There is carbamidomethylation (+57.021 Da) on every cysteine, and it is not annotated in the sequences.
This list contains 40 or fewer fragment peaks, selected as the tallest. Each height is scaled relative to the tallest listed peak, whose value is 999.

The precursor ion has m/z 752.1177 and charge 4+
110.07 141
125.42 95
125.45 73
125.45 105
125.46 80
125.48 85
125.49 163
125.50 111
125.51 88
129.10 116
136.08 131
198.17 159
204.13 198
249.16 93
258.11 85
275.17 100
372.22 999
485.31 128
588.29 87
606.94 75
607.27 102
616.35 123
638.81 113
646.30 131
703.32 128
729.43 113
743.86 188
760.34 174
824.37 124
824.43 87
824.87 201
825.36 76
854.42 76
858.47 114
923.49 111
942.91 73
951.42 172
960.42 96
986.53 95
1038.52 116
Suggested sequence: GRGGPPGQFHDNANGGQNGTVQEIMIPAGK with an M+1 precursor (0.90)
Elemental formula: C126H198N42O42S
Calculated mass: 3003.4369 Da
Backbone bonds with an ion: 15 of 29
Taxon: Homo sapiens
Order not fixed by the main ion series: G1-F9, H10-A13, N18-G19, G29-K30
Fragment matches: y2 at 204.13; y3 at 275.17; y4 at 372.22; y5 at 485.31; y6 at 616.35; y7 at 729.43; y8 at 858.47; y9 at 986.53; b9 at 854.42; b13^2+ at 646.30; b14^2+ at 703.32; b16^2+ at 760.34; b17^2+ at 824.37; b19^3+ at 606.94; b20^2+ at 960.42; y1-18 at 129.10; b20-18^2+ at 951.42; internal-QE at 258.11; H immonium at 110.07; b19^3+ 13C at 607.27; b17^2+ 13C at 824.87

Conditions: The biological source of the sample is Homo sapiens. Sample details: material: Burkitt lymphoma cells; extract: whole proteome; method: Q Exactive LC-MS/MS. The protease here was trypsin. How were the ions fragmented? By HCD.